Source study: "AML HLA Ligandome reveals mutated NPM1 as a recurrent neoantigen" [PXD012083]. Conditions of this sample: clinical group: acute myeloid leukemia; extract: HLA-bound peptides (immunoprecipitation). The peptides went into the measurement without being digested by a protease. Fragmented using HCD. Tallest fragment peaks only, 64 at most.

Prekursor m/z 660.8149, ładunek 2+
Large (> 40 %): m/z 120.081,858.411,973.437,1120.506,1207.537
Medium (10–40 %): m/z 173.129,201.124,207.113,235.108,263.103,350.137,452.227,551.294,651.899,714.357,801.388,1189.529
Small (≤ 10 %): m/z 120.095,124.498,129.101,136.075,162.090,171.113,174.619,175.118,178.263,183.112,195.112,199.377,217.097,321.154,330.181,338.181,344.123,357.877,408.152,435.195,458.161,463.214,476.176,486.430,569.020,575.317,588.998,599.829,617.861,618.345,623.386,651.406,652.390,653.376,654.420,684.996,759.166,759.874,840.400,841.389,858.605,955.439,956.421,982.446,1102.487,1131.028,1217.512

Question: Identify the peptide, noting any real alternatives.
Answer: ISFDGSYVNYR
Posterior probability: 99%

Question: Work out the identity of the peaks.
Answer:
m/z 120.081: Imm-F
m/z 136.075: Imm-Y
m/z 173.129: a2
m/z 175.118: y1
m/z 183.112: b2-H2O
m/z 201.124: b2
m/z 207.113: int SF-CO
m/z 217.097: int SF-H2O
m/z 235.108: int SF
m/z 263.103: int FD
m/z 321.154: y2-NH3
m/z 330.181: b3-H2O
m/z 338.181: y2
m/z 350.137: int SFD
m/z 435.195: y3-NH3
m/z 452.227: y3
m/z 463.214: b4
m/z 551.294: y4
m/z 714.357: y5
m/z 801.388: y6
m/z 840.400: y7-H2O
m/z 841.389: y7-NH3
m/z 858.411: y7
m/z 973.437: y8
m/z 1102.487: y9-H2O
m/z 1120.506: y9
m/z 1189.529: y10-H2O
m/z 1207.537: y10

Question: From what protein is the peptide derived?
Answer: DNA-directed RNA polymerase II subunit RPB1 (POLR2A, P24928), residues 1386 to 1396.

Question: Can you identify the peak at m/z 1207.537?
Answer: m/z 1207.537 corresponds to y10, i.e. the last 10 residues (SFDGSYVNYR), charge 1+.

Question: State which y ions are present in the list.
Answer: y1, y2, y3, y4, y5, y6, y7, y8, y9 and y10.